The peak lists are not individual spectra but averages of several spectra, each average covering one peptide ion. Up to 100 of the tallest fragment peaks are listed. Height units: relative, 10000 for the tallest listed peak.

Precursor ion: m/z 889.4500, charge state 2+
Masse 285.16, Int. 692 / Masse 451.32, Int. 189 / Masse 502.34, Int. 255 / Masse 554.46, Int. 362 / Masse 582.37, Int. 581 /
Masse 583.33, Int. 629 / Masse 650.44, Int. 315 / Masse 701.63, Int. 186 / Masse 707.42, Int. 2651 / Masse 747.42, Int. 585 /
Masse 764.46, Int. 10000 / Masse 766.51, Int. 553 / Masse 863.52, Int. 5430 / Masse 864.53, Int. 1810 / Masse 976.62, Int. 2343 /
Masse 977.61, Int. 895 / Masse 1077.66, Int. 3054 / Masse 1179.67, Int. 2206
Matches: {"VSENGLTTLVGPSSSSSR": "90%"}
Modifications: none
Calculated monoisotopic mass: 1776.8854 Da
Share of listed intensity explained: 85%
Peak annotations: 707.42 is y7, 764.46 is y8, 863.52 is y9, 976.62 is y10, 1077.66 is y11, 747.42 is y8-NH3, 582.37 is b6-H2O, 583.33 is b6-NH3, 864.53 is y9 iso1, 977.61 is y10 iso1

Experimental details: Species sampled: Zea mays. Ions fragmented via HCD. Expect fragment mass errors of up to 0.5 m/z.